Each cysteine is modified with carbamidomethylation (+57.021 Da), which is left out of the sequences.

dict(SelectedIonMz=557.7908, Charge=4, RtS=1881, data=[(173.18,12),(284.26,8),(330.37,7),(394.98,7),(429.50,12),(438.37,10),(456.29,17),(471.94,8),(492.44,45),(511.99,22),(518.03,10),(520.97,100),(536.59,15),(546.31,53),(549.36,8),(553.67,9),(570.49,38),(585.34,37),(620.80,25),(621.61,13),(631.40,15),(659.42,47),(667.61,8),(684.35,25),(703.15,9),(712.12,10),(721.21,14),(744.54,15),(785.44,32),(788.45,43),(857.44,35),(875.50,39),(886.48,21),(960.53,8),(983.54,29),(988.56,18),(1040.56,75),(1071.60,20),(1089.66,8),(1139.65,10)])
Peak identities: 456.29 y4 | 585.34 y5 +E | 684.35 y6 +V | 785.44 y7 +T | 886.48 y8 +T | 983.54 y9 +P | 492.44 y9^2 | 1040.56 y10 +G | 520.97 y10^2 | 1139.65 y11 +V | 570.49 y11^2 | 620.80 y12^2 +T | 721.21 y14^2 +SL | 546.31 b4 | 659.42 b5 +I | 330.37 b5^2 | 788.45 b6 +E | 394.98 b6^2 | 875.50 b7 +S | 438.37 b7^2 | 988.56 b8 +L | 1089.66 b9 +T | 284.26 y5-18^2 | 511.99 y10-18^2 | 712.12 y14-18^2 | 857.44 b7-18 | 1071.60 b9-18 | 631.40 a5 | 960.53 a8 | 553.67 precursor-18^4
Putative IDs: {"RQFNIESLTVGPTTVEGHSR": 0.99}
PTMs: none | Explained intensity: 88% | Backbone bonds with an ion: 13 of 19 | Precursor neutral mass: 2227.134 Da | Order taken from the database: R1-N4, G17-R20

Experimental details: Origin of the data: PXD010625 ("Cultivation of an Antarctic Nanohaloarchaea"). Sample conditions: run type: fraction series; organism: Candidatus Nanohaloarchaeum antarcticus with Halorubrum lacusprofundi (enrichment co-culture); material: cells (whole cell protein extract); extract: SDS-PAGE gel slice, in-gel trypsin digest; fraction: gel slice below 52 kDa. The digestion used trypsin. Recorded on Orbitrap Fusion Lumos. Expect fragment mass errors of up to 0.5 m/z.